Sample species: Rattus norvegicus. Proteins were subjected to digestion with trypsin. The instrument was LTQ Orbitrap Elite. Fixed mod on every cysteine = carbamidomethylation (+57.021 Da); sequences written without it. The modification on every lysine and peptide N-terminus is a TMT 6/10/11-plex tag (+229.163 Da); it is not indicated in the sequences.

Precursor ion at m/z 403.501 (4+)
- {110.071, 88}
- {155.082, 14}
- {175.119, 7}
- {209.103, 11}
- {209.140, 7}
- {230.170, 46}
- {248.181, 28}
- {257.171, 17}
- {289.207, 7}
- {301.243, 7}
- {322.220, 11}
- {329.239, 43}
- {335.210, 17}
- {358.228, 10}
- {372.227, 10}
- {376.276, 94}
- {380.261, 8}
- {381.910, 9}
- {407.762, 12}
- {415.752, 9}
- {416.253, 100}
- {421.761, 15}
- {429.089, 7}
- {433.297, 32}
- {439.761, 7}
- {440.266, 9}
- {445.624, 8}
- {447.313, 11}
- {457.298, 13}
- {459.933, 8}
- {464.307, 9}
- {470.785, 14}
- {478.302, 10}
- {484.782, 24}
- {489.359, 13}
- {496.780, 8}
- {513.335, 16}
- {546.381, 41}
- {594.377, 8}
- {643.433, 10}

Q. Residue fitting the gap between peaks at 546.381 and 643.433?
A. Measured gap 97.052 versus residue mass 97.053: a match to proline (P).

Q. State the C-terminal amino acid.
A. K, that is, lysine.

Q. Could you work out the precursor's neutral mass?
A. It comes to 1609.975 Da, via (m/z − 1.00728) × 4.

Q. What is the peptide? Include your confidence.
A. KEDHPGIK
Confidence: 0.99

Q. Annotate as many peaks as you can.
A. 376.276 is y1, 489.359 is y2, 546.381 is y3, 643.433 is y4, 322.220 is y4++, 416.253 is b3++, 484.782 is b4++, 155.082 is PG internal, 110.071 is immonium H, 230.170 is intact tag